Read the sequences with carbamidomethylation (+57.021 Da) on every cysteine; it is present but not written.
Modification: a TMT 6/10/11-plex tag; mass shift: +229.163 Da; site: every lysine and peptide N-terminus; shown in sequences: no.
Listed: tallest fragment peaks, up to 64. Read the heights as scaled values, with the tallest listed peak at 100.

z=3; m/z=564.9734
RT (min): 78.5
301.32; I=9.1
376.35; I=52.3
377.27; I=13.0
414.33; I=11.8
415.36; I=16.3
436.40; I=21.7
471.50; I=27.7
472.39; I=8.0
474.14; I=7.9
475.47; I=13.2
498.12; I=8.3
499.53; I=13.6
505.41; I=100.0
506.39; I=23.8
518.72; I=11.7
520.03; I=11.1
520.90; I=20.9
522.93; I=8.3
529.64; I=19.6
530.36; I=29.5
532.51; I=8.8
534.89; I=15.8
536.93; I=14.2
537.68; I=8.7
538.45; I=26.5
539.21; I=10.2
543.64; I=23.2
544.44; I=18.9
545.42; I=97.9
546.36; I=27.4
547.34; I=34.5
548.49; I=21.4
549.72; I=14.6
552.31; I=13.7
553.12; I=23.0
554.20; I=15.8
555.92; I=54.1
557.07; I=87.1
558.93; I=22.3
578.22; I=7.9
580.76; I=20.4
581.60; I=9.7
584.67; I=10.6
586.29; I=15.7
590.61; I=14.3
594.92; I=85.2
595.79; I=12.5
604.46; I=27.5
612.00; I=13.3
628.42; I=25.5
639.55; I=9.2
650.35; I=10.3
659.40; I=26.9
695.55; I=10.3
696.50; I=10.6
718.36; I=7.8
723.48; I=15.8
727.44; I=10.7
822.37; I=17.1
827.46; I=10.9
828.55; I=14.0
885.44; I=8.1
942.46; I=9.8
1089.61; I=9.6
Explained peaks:
m/z 376.35: y1+
m/z 505.41: y2+
m/z 604.46: y3+
m/z 499.53: y6++
m/z 612.00: y8++
m/z 471.50: b2+
m/z 696.50: b4+
m/z 827.46: b5+
m/z 414.33: b5++
m/z 942.46: b6+
m/z 1089.61: b7+
m/z 545.42: b7++
m/z 594.92: b8++
m/z 659.40: b9++
m/z 377.27: y1+ 13C
m/z 472.39: b2+ 13C
m/z 506.39: y2+ 13C
Proposed peptide: IQPQMDM[Oxidation]VEK
Confidence: 0.98
Mods: oxidation on M7
Monoisotopic mass: 1691.8992 Da
Source protein: Ketosamine-3-kinase (FN3KRP, Q9HA64)
Organism: Homo sapiens
Neutral mass: 1691.898 Da
Residues the ladder does not order: I1-Q2, P3-Q4

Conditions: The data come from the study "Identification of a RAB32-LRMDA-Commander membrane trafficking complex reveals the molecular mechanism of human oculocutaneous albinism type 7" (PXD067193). The sample was obtained from Homo sapiens. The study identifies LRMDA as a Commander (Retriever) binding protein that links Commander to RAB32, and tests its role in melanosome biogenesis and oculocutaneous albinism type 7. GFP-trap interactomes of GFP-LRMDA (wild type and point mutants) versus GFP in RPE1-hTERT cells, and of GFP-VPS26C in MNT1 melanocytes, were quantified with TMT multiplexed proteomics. Sample details: material: GFP-trap pulldown from cultured cells; treatment: GFP-trap pull-down; method: TMT 10plex, high-pH fractionated, SPS-MS3, Proteome Discoverer result file. Proteins were cut into peptides with trypsin. Peptides were fragmented with CID. The fragment scans are low resolution (about ±0.5 m/z).